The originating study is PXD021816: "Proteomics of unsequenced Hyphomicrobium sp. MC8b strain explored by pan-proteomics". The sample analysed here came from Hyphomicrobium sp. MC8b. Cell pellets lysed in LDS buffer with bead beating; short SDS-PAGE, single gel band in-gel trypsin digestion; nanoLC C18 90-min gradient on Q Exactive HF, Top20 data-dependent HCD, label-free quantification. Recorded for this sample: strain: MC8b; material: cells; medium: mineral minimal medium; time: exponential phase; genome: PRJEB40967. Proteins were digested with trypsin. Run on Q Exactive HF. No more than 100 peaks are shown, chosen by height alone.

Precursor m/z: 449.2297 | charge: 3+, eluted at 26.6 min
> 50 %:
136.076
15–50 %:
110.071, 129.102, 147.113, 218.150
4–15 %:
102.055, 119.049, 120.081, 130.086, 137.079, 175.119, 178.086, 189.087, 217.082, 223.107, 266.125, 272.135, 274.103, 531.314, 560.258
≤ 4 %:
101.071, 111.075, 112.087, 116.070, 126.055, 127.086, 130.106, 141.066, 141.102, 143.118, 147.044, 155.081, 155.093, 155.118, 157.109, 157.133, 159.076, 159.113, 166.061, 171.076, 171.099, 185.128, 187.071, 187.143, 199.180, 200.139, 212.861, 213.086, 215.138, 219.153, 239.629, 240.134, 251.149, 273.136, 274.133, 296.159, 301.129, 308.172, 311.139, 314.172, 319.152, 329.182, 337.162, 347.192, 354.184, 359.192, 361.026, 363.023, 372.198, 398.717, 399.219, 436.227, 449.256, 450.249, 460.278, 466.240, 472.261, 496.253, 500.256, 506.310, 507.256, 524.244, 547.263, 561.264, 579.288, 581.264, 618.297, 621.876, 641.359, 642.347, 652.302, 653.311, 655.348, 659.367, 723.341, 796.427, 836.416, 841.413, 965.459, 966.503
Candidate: YSEGLHQALEAK (prob. 99%)
Modified residues: none
Chemical formula: C59H92N16O20
Theoretical neutral mass: 1344.6674 Da
Precursor mass error: -0.1 ppm
Matched intensity: 70%
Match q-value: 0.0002
Precursor neutral mass: 1344.667 Da
Order taken from the database: Y1-L5
Ion assignments: 136.076: immonium Y, 129.102: y1-18, 110.071: immonium H, 218.150: y2, 147.113: y1, 130.086: y1-17, 223.107: a2, 274.103: SEG internal, 137.079: immonium Y M+1, 531.314: y5, 217.082: SE internal, 266.125: HQ internal, 189.087: SE-28 internal, 102.055: immonium E, 796.427: y7, 398.717: y7(2+), 329.182: y3-18, 187.071: EG internal, 642.347: y6-17, 659.367: y6, 200.139: y2-18, 500.256: b9(2+), 347.192: y3, 159.076: EG-28 internal, 101.071: immonium Q, 436.227: GLHQ internal, 185.128: AL internal, 314.172: ALE internal, 641.359: y6-18, 337.162: HQA internal, 308.172: GLH internal, 450.249: LHQA internal, 460.278: y4, 157.133: AL-28 internal, 219.153: y2 M+1, 399.219: y7(2+) M+1, 251.149: LH internal, 130.106: y1-18 M+1, 111.075: immonium H M+1, 296.159: ALE-18 internal